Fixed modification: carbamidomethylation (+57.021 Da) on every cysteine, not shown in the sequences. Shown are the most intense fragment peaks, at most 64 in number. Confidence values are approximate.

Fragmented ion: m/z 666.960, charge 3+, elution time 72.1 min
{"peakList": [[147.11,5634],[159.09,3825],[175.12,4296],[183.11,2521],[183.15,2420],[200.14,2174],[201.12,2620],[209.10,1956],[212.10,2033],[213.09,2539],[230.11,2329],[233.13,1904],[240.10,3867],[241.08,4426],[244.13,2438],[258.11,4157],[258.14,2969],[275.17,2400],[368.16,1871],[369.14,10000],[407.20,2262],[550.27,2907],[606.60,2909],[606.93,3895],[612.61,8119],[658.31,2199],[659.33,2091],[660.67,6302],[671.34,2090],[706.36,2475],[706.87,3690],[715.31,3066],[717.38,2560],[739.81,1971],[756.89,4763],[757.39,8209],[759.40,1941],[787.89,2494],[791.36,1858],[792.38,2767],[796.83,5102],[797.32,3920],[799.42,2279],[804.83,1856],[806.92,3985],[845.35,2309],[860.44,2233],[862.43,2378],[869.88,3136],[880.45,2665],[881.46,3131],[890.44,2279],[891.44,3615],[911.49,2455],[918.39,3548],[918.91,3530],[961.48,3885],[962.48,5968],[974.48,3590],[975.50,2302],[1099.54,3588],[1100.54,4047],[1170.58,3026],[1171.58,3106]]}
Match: no confident match

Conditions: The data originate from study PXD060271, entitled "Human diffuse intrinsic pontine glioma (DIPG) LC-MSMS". In terms of species, the sample is from Homo sapiens. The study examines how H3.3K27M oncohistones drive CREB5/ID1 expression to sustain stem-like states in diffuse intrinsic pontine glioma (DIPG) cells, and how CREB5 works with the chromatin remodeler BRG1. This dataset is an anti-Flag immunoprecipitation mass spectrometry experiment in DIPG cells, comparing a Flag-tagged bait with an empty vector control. Proteins were digested with trypsin. MS/MS on Q Exactive HF, fragmentation by HCD.